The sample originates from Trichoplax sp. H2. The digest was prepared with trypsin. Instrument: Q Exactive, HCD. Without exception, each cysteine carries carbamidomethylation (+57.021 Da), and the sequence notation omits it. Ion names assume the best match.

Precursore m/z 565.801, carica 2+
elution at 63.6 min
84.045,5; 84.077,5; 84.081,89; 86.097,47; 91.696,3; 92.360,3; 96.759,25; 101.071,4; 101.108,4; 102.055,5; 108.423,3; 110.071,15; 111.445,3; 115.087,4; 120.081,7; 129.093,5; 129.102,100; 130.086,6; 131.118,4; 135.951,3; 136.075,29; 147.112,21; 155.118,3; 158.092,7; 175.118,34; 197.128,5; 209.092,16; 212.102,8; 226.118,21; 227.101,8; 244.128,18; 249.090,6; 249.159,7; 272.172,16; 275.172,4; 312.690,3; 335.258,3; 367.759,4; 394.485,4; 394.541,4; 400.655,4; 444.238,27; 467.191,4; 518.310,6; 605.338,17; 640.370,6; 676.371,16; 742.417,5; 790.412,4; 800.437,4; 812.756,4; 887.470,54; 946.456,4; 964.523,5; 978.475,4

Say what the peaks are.
84.081 -> imm(K-NH3), 101.108 -> a1, 120.081 -> imm(F), 158.092 -> y1-NH3, 175.118 -> y1, 226.118 -> b2-H2O, 227.101 -> b2-NH3, 244.128 -> b2, 272.172 -> y2, 444.238 -> y8++, 518.310 -> y4, 605.338 -> y5, 676.371 -> y6, 790.412 -> y7, 887.470 -> y8

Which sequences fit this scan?
1) KDPNASFVPR	99%

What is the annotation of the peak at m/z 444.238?
m/z 444.238 represents y8++, namely the last 8 residues (PNASFVPR), charge 2+.

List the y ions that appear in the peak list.
y1, y2, y4, y5, y6, y7 and y8.